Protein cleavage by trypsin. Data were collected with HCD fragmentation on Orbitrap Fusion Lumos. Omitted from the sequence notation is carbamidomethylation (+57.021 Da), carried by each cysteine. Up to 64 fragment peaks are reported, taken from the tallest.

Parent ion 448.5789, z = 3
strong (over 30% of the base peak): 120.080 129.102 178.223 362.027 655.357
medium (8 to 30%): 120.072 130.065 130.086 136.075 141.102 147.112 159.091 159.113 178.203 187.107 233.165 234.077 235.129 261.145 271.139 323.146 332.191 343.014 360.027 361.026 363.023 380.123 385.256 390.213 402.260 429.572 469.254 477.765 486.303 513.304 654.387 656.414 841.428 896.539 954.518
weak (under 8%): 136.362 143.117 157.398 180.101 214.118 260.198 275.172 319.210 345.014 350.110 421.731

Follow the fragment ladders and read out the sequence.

The uncharged mass of the precursor at m/z 448.5789 (3+) is 1342.715 Da.

The y series goes from the C-terminus, and its starting value is water plus a proton (19.018):
y1 147.112: +128.094 = K
y2 275.172: +128.060 = Q
y3 332.191: +57.019 = G
y4 469.254: +137.063 = H
y6 655.357: +186.103 = a gap that could be S + V
y7 841.428: +186.071 = W
y8 954.518: +113.090 = L/I
The whole peptide (MH+) lies 389.20 above the last y ion, matching unidentified residues

Putting the steps together: [389.20 Da]LW[186.103 Da]HGQK. This is not a full sequence. I and L are not distinguished.

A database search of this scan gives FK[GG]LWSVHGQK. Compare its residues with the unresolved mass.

389.20 Da is FK[GG], whose residues add up to 389.206.
186.103 Da is SV, whose residues add up to 186.100.
Calculated mass 1342.715 Da; observed 1342.715 Da.

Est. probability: 99%
What each peak is: [(120.08, "immonium F"), (129.10, "y1-H2O"), (130.09, "y1-NH3"), (147.11, "y1"), (159.09, "immonium W"), (235.13, "y4²⁺"), (275.17, "y2"), (323.15, "internal HGQ"), (332.19, "y3"), (390.21, "b2"), (469.25, "y4"), (477.77, "y8²⁺"), (655.36, "y6"), (841.43, "y7"), (954.52, "y8")]